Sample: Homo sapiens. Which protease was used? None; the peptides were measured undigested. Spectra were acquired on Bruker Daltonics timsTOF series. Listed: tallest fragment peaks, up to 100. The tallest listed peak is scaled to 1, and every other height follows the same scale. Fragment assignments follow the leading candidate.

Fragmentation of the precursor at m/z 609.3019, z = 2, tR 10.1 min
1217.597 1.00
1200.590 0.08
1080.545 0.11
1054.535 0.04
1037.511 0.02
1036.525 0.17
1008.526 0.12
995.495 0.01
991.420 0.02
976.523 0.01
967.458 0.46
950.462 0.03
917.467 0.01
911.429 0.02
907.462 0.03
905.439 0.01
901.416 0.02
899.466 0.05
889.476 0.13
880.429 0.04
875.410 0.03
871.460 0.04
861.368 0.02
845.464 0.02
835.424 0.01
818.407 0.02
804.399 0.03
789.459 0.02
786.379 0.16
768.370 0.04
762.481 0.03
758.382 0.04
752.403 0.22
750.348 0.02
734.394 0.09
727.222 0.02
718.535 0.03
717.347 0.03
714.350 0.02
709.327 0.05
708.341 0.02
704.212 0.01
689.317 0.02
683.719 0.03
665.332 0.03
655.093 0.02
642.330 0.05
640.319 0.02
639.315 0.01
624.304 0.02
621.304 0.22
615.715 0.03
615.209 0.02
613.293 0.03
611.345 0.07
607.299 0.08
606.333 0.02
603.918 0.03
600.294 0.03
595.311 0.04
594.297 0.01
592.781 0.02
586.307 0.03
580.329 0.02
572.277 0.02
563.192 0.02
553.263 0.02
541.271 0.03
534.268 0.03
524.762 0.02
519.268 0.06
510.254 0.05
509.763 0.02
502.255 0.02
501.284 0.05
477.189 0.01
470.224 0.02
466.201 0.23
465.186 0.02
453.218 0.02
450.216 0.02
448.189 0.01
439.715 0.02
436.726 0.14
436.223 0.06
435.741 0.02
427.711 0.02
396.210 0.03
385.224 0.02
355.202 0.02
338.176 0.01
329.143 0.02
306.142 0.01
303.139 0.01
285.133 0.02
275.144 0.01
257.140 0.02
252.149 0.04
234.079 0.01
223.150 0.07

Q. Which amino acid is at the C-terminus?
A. Y, tyrosine.

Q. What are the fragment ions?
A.
m/z 329.143: y2
m/z 466.201: y3
m/z 594.297: y4
m/z 665.332: y5
m/z 880.429: y7
m/z 967.458: y8
m/z 1080.545: y9
m/z 338.176: b3
m/z 553.263: b5
m/z 624.304: b6
m/z 752.403: b7
m/z 889.476: b8
m/z 1036.525: b9
m/z 448.189: y3-H2O
m/z 950.462: y8-NH3
m/z 607.299: b6-NH3
m/z 734.394: b7-H2O
m/z 871.460: b8-H2O
m/z 436.223: b8-H2O++
m/z 436.726: b8-NH3++
m/z 509.763: b9-H2O++
m/z 510.254: b9-NH3++
m/z 223.150: a2
m/z 1008.526: a9
m/z 600.294: prec-H2O++
m/z 1217.597: prec
m/z 1037.511: b9 isotope

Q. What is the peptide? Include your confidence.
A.
* HISNTAKHFY [0.99]

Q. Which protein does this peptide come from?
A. Mitogen-activated protein kinase kinase kinase 8 (MAP3K8, P41279), residues 90 to 99.

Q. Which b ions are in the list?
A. b3, b5, b6, b7, b8 and b9.

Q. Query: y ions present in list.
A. y2, y3, y4, y5, y7, y8 and y9.